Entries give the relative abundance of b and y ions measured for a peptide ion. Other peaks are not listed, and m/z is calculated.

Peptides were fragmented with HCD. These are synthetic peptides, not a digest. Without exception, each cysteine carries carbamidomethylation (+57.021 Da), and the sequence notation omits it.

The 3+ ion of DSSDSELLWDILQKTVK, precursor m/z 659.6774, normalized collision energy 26
147.113/31 [y1]
203.066/299 [b2]
246.181/10 [y2]
290.098/31 [b3]
347.229/10 [y3]
405.125/31 [b4]
415.279/10 [y7++]
472.792/21 [y8++]
475.324/21 [y4]
565.832/82 [y9++]
603.382/31 [y5]
622.374/103 [y10++]
678.916/134 [y11++]
716.466/41 [y6]
743.437/113 [y12++]
786.953/340 [y13++]
829.551/31 [y7]
844.467/443 [y14++]
887.983/1000 [y15++]
931.499/31 [y16++]
944.578/72 [y8]
1130.657/82 [y9]
1243.741/31 [y10]

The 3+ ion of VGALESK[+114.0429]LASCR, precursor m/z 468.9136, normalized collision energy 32
157.097/220 [b2]
175.119/90 [y1]
228.134/180 [b3]
335.150/80 [y2]
341.218/30 [b4]
422.182/510 [y3]
424.724/40 [y6++]
468.240/100 [y7++]
470.261/30 [b5]
493.219/1000 [y4]
532.761/40 [y8++]
557.293/20 [b6]
589.303/90 [y9++]
606.303/740 [y5]
615.811/10 [b11++]
624.822/50 [y10++]
653.333/70 [y11++]
799.431/20 [b7]
848.441/130 [y6]
935.473/410 [y7]
1064.515/200 [y8]
1177.599/10 [y9]

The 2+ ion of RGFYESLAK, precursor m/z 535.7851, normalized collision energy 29
147.113/760 [y1]
218.150/700 [y2]
327.156/20 [b5++]
331.234/90 [y3]
370.672/80 [b6++]
418.266/170 [y4]
427.214/10 [b7++]
462.732/10 [b8++]
524.262/80 [b4]
547.309/10 [y5]
653.304/380 [b5]
740.336/700 [b6]
853.420/910 [b7]
914.462/60 [y8]
924.457/1000 [b8]

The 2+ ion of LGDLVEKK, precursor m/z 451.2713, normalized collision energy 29
147.113/120 [y1]
171.113/170 [b2]
275.208/230 [y2]
286.140/320 [b3]
308.705/30 [y5++]
366.219/60 [y6++]
394.729/180 [y7++]
399.224/40 [b4]
404.250/140 [y3]
498.292/20 [b5]
503.319/220 [y4]
616.403/220 [y5]
627.335/20 [b6]
731.430/330 [y6]
788.451/1000 [y7]

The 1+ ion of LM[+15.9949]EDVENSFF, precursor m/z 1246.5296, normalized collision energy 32
261.127/580 [b2]
313.155/120 [y2]
390.169/350 [b3]
505.196/1000 [b4]
604.265/360 [b5]
643.272/50 [y5]
733.307/180 [b6]
847.350/100 [b7]
934.382/120 [b8]

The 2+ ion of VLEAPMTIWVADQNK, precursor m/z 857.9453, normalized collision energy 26
147.113/20 [y1]
213.160/520 [b2]
261.156/40 [y2]
342.202/480 [b3]
389.214/40 [y3]
413.239/350 [b4]
504.241/110 [y4]
510.292/30 [b5]
575.278/210 [y5]
651.829/490 [y11++]
674.347/150 [y6]
687.348/200 [y12++]
742.380/40 [b7]
751.869/40 [y13++]
808.411/20 [y14++]
855.464/60 [b8]
860.426/420 [y7]
973.510/130 [y8]
1041.544/30 [b9]
1074.558/130 [y9]
1140.612/30 [b10]
1205.598/60 [y10]
1302.651/1000 [y11]
1373.688/150 [y12]
1502.731/130 [y13]

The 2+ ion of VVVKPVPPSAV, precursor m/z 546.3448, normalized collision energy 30
118.086/240 [y1]
189.123/440 [y2]
199.144/660 [b2]
298.213/100 [b3]
360.244/410 [b7++]
373.208/150 [y4]
408.771/150 [b8++]
447.276/40 [y9++]
470.261/1000 [y5]
487.805/50 [b10++]
523.360/130 [b5]
569.329/50 [y6]
622.429/850 [b6]
666.382/110 [y7]
719.481/140 [b7]
794.477/120 [y8]
893.545/470 [y9]
903.566/290 [b9]
974.603/190 [b10]
992.614/70 [y10]

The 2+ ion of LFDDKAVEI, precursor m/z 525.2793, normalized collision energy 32
132.102/550 [y1]
261.160/300 [b2]
376.187/70 [b3]
491.214/90 [b4]
559.345/90 [y5]
619.309/90 [b5]
674.372/210 [y6]
690.346/280 [b6]
789.414/1000 [b7]
918.457/260 [b8]
936.467/410 [y8]

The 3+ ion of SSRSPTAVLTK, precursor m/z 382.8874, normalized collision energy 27
147.113/380 [y1]
175.071/60 [b2]
181.126/30 [y3++]
209.606/70 [b4++]
230.660/120 [y4++]
248.160/870 [y2]
258.132/280 [b5++]
266.179/20 [y5++]
308.656/130 [b6++]
331.172/150 [b3]
344.175/70 [b7++]
361.245/1000 [y3]
365.229/30 [y7++]
393.709/10 [b8++]
418.204/460 [b4]
460.313/620 [y4]
486.795/120 [y9++]
515.257/10 [b5]
530.311/250 [y10++]
531.350/790 [y5]
616.305/250 [b6]
632.398/140 [y6]
687.342/460 [b7]
786.410/60 [b8]

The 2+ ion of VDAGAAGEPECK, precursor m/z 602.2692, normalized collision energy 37
147.113/30 [y1]
215.103/410 [b2]
286.140/60 [b3]
307.143/490 [y2]
343.161/40 [b4]
414.198/20 [b5]
436.186/50 [y3]
533.239/1000 [y4]
662.281/30 [y5]
719.303/240 [y6]
790.340/250 [y7]
861.377/70 [y8]
918.399/110 [y9]
989.436/70 [y10]
1104.463/40 [y11]